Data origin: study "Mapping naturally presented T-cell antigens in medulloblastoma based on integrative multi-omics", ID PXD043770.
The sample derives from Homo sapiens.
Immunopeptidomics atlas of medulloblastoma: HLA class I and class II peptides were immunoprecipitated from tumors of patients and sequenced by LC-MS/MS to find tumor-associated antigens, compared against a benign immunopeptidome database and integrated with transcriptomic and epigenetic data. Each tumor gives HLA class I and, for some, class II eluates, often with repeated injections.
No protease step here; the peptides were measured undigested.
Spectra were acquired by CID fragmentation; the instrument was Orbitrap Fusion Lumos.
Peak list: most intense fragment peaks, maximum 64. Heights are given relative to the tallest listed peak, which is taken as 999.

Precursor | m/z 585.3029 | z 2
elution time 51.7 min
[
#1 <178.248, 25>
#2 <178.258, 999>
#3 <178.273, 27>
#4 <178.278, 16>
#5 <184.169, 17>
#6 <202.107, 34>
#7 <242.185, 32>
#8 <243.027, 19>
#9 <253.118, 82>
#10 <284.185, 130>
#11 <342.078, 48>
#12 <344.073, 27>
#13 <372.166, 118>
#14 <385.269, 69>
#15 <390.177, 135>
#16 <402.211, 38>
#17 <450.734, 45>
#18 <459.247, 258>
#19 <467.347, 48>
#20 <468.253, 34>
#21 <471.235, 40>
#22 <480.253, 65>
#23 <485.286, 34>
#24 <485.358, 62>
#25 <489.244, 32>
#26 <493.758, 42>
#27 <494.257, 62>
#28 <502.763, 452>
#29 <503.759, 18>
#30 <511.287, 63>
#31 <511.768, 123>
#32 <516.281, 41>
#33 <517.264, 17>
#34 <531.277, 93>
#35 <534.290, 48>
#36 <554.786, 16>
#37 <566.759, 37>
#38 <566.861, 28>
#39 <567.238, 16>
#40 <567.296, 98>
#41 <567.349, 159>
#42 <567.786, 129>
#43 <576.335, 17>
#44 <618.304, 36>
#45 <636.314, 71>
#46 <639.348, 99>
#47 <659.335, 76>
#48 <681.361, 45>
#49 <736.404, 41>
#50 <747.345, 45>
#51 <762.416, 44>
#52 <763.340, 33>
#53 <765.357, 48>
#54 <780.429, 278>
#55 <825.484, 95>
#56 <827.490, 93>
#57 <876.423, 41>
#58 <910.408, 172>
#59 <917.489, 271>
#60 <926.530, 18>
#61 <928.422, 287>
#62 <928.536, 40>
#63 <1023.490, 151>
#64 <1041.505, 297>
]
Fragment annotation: 253.12 [y2 +SF], 390.18 [y3 +H], 489.24 [y4 +V], 636.31 [y5 +F], 765.36 [y6 +E], 928.42 [y7 +Y], 1041.51 [y8 +L], 242.19 [b2 +KL], 534.29 [b4 +YE], 681.36 [b5 +F], 780.43 [b6 +V], 917.49 [b7 +H], 459.25 [b7^2+], 502.76 [b8^2+ +S], 372.17 [y3-H2O], 471.24 [y4-H2O], 618.30 [y5-H2O], 747.35 [y6-H2O], 910.41 [y7-H2O], 1023.49 [y8-H2O], 516.28 [b4-H2O], 517.26 [b4-NH3], 762.42 [b6-H2O], 450.73 [b7-NH3^2+], 493.76 [b8-H2O^2+]
Likeliest peptide: KLYEFVHSF
Posterior probability: 99%
Mods: none | Formula: C58H80N12O14 | Calculated mass: 1168.5917 Da | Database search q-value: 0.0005 | Species: Homo sapiens | Neutral mass: 1168.591 Da | Residues whose order the peaks leave open: none